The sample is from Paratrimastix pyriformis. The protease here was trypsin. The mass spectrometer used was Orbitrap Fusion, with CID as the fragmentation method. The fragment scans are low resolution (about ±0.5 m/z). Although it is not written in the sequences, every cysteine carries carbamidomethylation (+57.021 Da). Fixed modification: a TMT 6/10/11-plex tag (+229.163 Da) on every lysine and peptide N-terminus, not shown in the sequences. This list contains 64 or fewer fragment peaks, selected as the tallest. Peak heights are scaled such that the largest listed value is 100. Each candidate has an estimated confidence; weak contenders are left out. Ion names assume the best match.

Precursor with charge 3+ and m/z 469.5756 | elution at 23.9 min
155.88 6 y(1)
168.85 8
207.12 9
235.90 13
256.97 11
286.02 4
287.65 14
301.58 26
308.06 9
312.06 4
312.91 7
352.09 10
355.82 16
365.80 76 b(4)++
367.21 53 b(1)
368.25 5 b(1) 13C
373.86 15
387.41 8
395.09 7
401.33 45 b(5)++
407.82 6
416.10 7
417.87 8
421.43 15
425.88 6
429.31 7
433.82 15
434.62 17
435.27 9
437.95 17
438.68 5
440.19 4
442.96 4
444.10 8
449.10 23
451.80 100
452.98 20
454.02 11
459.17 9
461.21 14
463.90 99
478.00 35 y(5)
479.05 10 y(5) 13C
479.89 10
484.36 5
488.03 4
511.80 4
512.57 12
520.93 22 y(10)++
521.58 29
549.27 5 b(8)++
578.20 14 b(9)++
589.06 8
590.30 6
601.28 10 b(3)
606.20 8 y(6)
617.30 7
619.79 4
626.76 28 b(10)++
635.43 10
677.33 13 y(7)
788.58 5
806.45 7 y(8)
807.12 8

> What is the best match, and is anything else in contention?
HPHEAQPAGPH
Probability: 0.99

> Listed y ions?
y1, y5, y6, y7, y8 and y10.

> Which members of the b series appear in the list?
b1, b3, b4, b5, b8, b9 and b10.

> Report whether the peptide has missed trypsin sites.
No.

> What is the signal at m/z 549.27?
Ion: b(8)++. m/z: 549.27. Corresponds to the first 8 residues (HPHEAQPA), charge 2+.